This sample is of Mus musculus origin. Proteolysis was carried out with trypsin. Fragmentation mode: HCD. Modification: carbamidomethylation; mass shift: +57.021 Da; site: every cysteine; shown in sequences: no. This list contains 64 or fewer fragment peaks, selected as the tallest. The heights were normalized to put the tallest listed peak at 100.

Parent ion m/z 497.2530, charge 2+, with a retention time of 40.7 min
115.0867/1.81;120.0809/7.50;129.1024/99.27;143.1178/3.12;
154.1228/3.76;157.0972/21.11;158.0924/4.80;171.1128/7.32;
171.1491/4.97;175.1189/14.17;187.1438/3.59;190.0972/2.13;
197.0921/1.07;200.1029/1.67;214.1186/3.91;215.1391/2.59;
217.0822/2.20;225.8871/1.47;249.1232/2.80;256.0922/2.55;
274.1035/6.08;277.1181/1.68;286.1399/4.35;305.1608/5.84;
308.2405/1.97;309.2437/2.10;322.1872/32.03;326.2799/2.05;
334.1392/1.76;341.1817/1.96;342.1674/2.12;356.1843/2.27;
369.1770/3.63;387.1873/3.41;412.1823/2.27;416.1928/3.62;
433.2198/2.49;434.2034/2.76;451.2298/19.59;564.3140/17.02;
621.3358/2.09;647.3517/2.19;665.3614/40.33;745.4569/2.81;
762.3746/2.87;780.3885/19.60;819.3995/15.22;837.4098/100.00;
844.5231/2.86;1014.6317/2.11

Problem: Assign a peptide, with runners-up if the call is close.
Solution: (+43.01)-IGDTIEFR
Confidence: 85%

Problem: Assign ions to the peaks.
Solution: 837.41 [y(7)+]; 129.10 [a(1)+]; 665.36 [y(5)+]; 322.19 [y(2)+]; 157.10 [b(1)+]; 780.39 [y(6)+]; 451.23 [y(3)+]; 564.31 [y(4)+]; 175.12 [y(1)+]; 120.08 [immonium F]; 274.10 [int GDT]; 305.16 [y(2)-NH3+]; 158.09 [y(1)-NH3+]; 214.12 [b(2)+]; 187.14 [int TI-CO]; 387.19 [int GDTI]; 762.37 [y(6)-H2O+]; 249.12 [int EF-CO]; 434.20 [y(3)-NH3+]; 215.14 [int TI]; 256.09 [int GDT-H2O]; 433.22 [y(3)-H2O+]; 412.18 [b(4)-H2O+]; 217.08 [int DT]; 647.35 [y(5)-H2O+]; 277.12 [int EF]

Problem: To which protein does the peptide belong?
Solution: NADH-cytochrome b5 reductase 3 (Cyb5r3, Q9DCN2), residues 136 to 143.

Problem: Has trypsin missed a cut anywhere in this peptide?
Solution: Count: 0.

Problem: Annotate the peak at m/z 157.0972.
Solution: The ion observed at m/z 157.0972 is b(1)+. It represents the first residue (I), charge 1+.

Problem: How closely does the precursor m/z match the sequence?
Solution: Using the theoretical m/z of 497.2536, one obtains an error of -1.3 ppm.